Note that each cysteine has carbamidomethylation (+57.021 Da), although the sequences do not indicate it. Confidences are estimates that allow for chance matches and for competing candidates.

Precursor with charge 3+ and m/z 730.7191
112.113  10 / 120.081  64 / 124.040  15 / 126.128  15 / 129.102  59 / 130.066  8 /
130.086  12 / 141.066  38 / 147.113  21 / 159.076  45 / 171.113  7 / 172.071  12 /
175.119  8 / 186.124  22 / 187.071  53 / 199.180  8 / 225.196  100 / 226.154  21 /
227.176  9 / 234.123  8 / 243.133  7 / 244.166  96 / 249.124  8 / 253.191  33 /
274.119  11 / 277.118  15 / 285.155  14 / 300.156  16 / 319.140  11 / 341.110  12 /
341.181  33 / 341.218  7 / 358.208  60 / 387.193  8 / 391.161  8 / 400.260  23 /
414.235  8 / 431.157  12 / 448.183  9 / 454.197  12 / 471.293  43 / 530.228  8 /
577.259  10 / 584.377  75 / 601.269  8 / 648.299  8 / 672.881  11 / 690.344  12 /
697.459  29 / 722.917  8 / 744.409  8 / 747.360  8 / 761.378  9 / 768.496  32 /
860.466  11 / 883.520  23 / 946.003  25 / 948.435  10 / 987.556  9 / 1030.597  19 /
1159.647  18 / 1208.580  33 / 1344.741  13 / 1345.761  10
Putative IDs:
1) GEIGNFEVGKEFDAILINPK: very strong
Modified residues: none
Elemental formula: C100H156N24O31
Calculated mass: 2189.1368 Da
Matched intensity: 69%
Protein match: Guanine deaminase (GDA, Q9Y2T3)
Measured neutral mass: 2189.135 Da
Order not shown by the fragments: G1-E2, G4-N5, F6-V8, G9-K10
Annotated peaks:
y1 147.113
y2 244.166
y3 358.208
y4 471.293
y5 584.377
y6 697.459
y7 768.496
y8 883.520
y9 1030.597
y10 1159.647
y12 1344.741
y12^2 672.881
y15^2 860.466
y17^2 946.003
b2 187.071
b3 300.156
y1-H2O 129.102
y1-NH3 130.086
y2-H2O 226.154
y3-NH3 341.181
b5-NH3 454.197
b6-NH3 601.269
a2 159.076
int(IG) 171.113
int(GN) 172.071
int(GK) 186.124
int(IL-CO) 199.180
int(IL) 227.176
int(EI) 243.133
int(FE-CO) 249.124
int(FE) 277.118
int(IGN) 285.155
int(GNF) 319.140
int(LIN) 341.218
int(NFE) 391.161
int(EVGK) 414.235
int(GNFE) 448.183
Imm-F 120.081

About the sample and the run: Sample: Homo sapiens. Fragmentation method: HCD.